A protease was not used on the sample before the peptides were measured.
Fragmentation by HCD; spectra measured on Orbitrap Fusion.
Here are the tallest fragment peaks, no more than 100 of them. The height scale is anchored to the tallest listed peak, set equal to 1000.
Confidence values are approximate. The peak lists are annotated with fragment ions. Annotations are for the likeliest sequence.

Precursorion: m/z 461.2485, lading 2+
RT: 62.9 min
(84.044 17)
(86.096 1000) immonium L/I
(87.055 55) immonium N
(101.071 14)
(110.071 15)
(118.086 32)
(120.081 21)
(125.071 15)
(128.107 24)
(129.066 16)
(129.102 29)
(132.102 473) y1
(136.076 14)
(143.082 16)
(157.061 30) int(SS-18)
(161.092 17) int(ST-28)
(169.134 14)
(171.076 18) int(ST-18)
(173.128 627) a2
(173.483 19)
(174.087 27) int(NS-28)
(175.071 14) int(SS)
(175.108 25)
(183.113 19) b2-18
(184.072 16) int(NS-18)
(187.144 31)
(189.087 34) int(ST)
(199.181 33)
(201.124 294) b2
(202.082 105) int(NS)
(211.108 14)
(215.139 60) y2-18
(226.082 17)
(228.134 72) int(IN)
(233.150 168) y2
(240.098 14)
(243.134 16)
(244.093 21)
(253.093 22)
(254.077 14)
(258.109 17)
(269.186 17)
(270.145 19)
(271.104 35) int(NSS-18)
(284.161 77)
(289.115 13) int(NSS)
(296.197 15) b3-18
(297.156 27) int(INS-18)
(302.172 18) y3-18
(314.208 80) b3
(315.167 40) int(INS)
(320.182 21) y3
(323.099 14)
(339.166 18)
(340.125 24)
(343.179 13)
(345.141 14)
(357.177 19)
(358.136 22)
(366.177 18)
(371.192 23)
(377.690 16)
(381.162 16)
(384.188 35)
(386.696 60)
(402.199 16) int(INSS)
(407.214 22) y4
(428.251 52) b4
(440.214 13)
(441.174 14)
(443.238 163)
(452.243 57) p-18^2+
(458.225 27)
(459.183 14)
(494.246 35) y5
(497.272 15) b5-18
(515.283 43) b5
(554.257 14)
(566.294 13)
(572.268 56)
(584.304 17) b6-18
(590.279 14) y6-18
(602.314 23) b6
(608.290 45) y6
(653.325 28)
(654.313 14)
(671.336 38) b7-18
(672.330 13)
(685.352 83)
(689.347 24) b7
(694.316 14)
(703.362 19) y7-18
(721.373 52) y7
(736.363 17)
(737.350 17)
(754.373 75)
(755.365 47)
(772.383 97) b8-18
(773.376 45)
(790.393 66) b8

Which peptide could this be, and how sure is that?
SLINSSSTL
Assignment confidence: 0.99

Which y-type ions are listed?
y1, y2, y3, y4, y5, y6 and y7.

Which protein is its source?
Isoleucine--tRNA ligase, cytoplasmic (IARS1, P41252), residues 1161 to 1169.

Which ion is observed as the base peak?
The peak at m/z 86.096 is immonium L/I: the immonium ion of leucine or isoleucine.